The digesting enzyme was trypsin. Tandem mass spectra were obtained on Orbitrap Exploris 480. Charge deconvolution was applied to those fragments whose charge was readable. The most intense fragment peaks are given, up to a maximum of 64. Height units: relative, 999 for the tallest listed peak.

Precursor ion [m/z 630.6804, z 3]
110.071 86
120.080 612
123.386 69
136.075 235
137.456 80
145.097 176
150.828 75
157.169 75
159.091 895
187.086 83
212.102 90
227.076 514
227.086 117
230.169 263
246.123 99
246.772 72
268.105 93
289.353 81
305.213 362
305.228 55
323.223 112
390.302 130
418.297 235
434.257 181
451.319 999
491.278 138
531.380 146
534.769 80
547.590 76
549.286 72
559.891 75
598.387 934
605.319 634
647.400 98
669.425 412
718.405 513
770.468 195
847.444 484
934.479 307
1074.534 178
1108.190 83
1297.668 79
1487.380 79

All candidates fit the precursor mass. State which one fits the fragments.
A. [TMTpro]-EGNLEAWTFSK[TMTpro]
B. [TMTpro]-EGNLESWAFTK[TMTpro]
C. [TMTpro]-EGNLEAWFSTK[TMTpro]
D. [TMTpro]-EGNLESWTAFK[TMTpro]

D fits best.

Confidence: 99%
Peak assignments:
Imm-F	120.080
Imm-W	159.091
cleaved tag	305.213
b1	434.257
y1	451.319
b2	491.278
y2	598.387
b3	605.319
y3	669.425
b4	718.405
y4	770.468
b5	847.444
b6	934.479